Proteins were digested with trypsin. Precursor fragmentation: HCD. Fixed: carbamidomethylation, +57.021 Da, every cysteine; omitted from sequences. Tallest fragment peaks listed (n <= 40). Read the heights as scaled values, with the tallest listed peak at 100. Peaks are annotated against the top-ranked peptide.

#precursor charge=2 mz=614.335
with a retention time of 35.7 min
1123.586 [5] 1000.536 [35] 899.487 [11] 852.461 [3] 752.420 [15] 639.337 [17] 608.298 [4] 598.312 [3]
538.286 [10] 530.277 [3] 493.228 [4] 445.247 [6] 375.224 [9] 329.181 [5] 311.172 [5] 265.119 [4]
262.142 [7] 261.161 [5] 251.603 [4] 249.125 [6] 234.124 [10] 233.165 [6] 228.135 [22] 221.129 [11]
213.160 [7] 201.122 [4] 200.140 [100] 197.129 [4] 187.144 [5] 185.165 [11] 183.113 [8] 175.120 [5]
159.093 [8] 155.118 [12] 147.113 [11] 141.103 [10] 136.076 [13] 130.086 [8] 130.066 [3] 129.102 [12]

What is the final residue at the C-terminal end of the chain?
Lysine [K].

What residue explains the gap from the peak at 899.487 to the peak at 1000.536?
A gap of 101.049 fits threonine (T), residue mass 101.048.

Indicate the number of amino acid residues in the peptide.
10 residues in total.

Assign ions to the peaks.
129.102,y1-H2O
130.086,y1-NH3
136.076,imm. Y
147.113,y1
200.140,a2
221.129,int(TF-CO)
228.135,b2
233.165,int(FI-CO)
249.125,int(TF)
261.161,int(FI)
262.142,y2
265.119,int(TY)
311.172,b3-H2O
329.181,b3
375.224,y3
493.228,int(TYLD)
538.286,y4
639.337,y5
752.420,y6
899.487,y7
1000.536,y8

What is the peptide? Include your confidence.
NITFITYLDK
Estimated probability: 99%

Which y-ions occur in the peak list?
y1, y2, y3, y4, y5, y6, y7 and y8.